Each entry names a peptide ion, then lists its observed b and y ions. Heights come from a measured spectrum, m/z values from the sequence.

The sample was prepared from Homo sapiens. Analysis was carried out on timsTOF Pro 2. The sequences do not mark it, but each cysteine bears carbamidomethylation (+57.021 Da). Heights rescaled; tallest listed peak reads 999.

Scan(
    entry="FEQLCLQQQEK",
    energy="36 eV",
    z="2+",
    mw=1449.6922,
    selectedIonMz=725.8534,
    ms2=[(405.177, 999, "b3"), (773.415, 846, "y6"), (532.273, 628, "y4"), (660.331, 556, "y5"), (518.261, 524, "b4"), (276.155, 491, "y2"), (277.118, 443, "b2"), (933.446, 379, "y7"), (1046.530, 362, "y8"), (404.214, 226, "y3"), (1174.589, 185, "y9"), (791.376, 113, "b6"), (919.434, 89, "b7"), (1303.631, 81, "y10")]
)

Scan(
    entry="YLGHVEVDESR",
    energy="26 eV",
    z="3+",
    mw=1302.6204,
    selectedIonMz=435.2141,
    ms2=[(734.332, 999, "y6"), (605.289, 867, "y5"), (485.733, 441, "y8^2"), (471.235, 382, "b4"), (391.194, 367, "y3"), (798.414, 162, "b7"), (506.221, 147, "y4")]
)

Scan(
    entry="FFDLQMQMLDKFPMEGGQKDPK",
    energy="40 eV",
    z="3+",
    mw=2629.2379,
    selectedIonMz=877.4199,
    ms2=[(990.473, 999, "y17^2"), (795.403, 876, "y14^2"), (1194.047, 819, "b20^2"), (523.255, 719, "b4"), (295.144, 640, "b2"), (543.766, 595, "y10^2"), (989.472, 573, "y9"), (860.923, 539, "y15^2"), (410.171, 505, "b3"), (1242.573, 471, "b21^2"), (651.314, 415, "b5"), (1242.092, 415, "y21^2"), (1233.593, 393, "y11"), (1544.728, 359, "b12"), (1054.502, 326, "y18^2"), (1168.558, 292, "y20^2"), (429.719, 281, "y8^2"), (244.166, 258, "y2"), (487.287, 258, "y4"), (681.348, 258, "y12^2"), (1086.525, 247, "y10"), (924.953, 236, "y16^2"), (617.300, 146, "y11^2"), (1361.688, 123, "y12"), (1397.659, 123, "b11"), (615.346, 112, "y5"), (782.354, 112, "b6"), (858.432, 112, "y8"), (910.413, 112, "b7")]
)

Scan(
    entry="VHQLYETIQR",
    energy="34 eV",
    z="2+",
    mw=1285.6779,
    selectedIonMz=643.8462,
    ms2=[(809.415, 999, "y6"), (1050.558, 648, "y8"), (416.262, 517, "y3"), (365.193, 508, "b3"), (922.499, 491, "y7"), (237.135, 447, "b2"), (1112.573, 438, "b9"), (303.178, 377, "y2"), (478.277, 315, "b4"), (517.309, 114, "y4"), (871.431, 114, "b7"), (646.352, 88, "y5")]
)

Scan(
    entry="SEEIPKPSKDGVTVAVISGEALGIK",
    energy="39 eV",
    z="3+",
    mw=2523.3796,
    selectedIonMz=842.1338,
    ms2=[(774.436, 999, "y8"), (346.124, 969, "b3"), (634.330, 969, "b12^2"), (317.218, 628, "y3"), (459.209, 598, "b4"), (819.441, 575, "b16^2"), (1156.694, 484, "y12"), (1257.741, 447, "y13"), (444.263, 416, "y9^2"), (887.520, 371, "y9"), (584.796, 348, "b11^2"), (986.588, 325, "y10"), (1090.138, 318, "y22^2"), (1267.653, 318, "b12"), (985.070, 280, "y20^2"), (1057.625, 265, "y11"), (875.983, 242, "b17^2"), (1637.875, 227, "b16"), (556.285, 212, "b10^2"), (1033.596, 204, "y21^2"), (1413.831, 182, "y15"), (687.404, 174, "y7"), (217.082, 166, "b2"), (501.340, 159, "y5"), (556.261, 91, "b5"), (734.388, 76, "b14^2"), (769.907, 76, "b15^2"), (919.499, 76, "b18^2"), (1104.592, 76, "b22^2"), (1467.769, 76, "b14")]
)

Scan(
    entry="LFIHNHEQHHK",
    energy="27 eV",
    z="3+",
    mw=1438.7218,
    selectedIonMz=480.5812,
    ms2=[(533.750, 999, "y8^2"), (1019.506, 374, "b8"), (408.199, 358, "y6^2"), (510.257, 347, "b8^2"), (1066.493, 320, "y8"), (578.786, 272, "b9^2"), (929.434, 240, "y7"), (815.391, 235, "y6"), (625.346, 230, "b5"), (590.292, 214, "y9^2"), (421.231, 192, "y3"), (261.160, 160, "b2"), (284.172, 134, "y2"), (511.303, 134, "b4"), (663.826, 123, "y10^2"), (1156.565, 123, "b9"), (465.220, 118, "y7^2"), (549.289, 118, "y4"), (678.332, 75, "y5"), (762.405, 53, "b6")]
)

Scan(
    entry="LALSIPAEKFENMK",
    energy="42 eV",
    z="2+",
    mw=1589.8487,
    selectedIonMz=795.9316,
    ms2=[(1093.535, 999, "y9"), (298.213, 951, "b3"), (385.245, 805, "b4"), (1293.651, 543, "y11"), (668.307, 514, "y5"), (796.402, 495, "y6"), (996.482, 475, "y8"), (392.196, 446, "y3"), (1206.619, 427, "y10"), (1406.735, 407, "y12"), (521.239, 359, "y4"), (498.329, 330, "b5"), (595.381, 301, "b6"), (925.445, 126, "y7")]
)

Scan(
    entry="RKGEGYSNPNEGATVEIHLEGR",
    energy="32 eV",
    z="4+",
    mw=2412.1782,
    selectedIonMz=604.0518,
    ms2=[(361.183, 999, "y3"), (306.167, 969, "y5^2"), (1124.606, 682, "y10"), (724.410, 574, "y6"), (474.267, 534, "y4"), (818.408, 514, "y15^2"), (691.352, 504, "b6"), (591.317, 495, "y11^2"), (476.764, 475, "y8^2"), (1103.523, 475, "b10"), (527.288, 465, "y9^2"), (952.521, 356, "y8"), (232.140, 346, "y2"), (655.839, 297, "y12^2"), (611.326, 277, "y5"), (562.807, 247, "y10^2"), (1053.569, 237, "y9"), (892.427, 228, "b8"), (1181.627, 228, "y11"), (853.453, 218, "y7"), (1310.670, 129, "y12"), (471.267, 109, "b4"), (778.384, 109, "b7"), (761.386, 99, "y14^2"), (1521.766, 99, "y14")]
)

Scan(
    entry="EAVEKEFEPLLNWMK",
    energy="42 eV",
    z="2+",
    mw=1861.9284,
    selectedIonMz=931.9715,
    ms2=[(901.496, 999, "y7"), (429.198, 967, "b4"), (300.155, 642, "b3"), (464.233, 611, "y3"), (833.404, 579, "b7"), (962.447, 539, "b8"), (578.276, 523, "y4"), (1306.650, 412, "y10"), (557.293, 396, "b5"), (1285.667, 380, "b11"), (691.360, 365, "y5"), (1177.607, 198, "y9"), (278.153, 182, "y2"), (804.444, 182, "y6"), (1030.539, 166, "y8"), (1563.788, 166, "y12"), (1585.790, 95, "b13"), (1172.583, 87, "b10"), (1399.710, 87, "b12"), (686.336, 79, "b6"), (1434.745, 79, "y11")]
)

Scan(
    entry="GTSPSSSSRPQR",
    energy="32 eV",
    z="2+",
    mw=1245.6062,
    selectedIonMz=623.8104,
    ms2=[(400.230, 999, "y3"), (847.390, 631, "b9"), (730.395, 579, "y6"), (904.460, 302, "y8"), (817.427, 158, "y7"), (1072.502, 131, "b11")]
)

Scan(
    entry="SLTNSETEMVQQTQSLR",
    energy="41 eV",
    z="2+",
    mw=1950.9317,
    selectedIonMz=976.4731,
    ms2=[(860.458, 999, "y7"), (632.289, 814, "b6"), (1320.658, 752, "y11"), (503.246, 679, "b5"), (503.294, 628, "y4"), (1090.567, 628, "y9"), (375.235, 608, "y3"), (1220.546, 577, "b11"), (604.341, 515, "y5"), (732.400, 494, "y6"), (1219.610, 371, "y10"), (288.203, 319, "y2"), (733.336, 319, "b7"), (416.214, 309, "b4"), (993.419, 299, "b9"), (862.379, 258, "b8"), (1449.700, 247, "y12"), (959.527, 206, "y8"), (1348.605, 144, "b12"), (1092.488, 113, "b10"), (1650.775, 103, "y14")]
)

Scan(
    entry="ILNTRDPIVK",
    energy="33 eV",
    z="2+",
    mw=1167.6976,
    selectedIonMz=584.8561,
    ms2=[(713.394, 999, "b6"), (147.113, 754, "y1"), (359.265, 679, "y3"), (246.181, 613, "y2"), (810.447, 424, "b7"), (456.318, 386, "y4"), (923.531, 377, "b8"), (942.537, 217, "y8"), (341.218, 104, "b3"), (1022.599, 94, "b9")]
)

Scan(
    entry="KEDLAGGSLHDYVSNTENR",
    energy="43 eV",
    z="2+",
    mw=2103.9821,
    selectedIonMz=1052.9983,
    ms2=[(671.336, 999, "b7"), (1123.538, 870, "b11"), (519.252, 838, "y4"), (373.172, 709, "b3"), (982.459, 677, "y8"), (614.314, 419, "b6"), (1434.661, 387, "y12"), (720.327, 354, "y6"), (1234.545, 322, "y10"), (1385.670, 322, "b13")]
)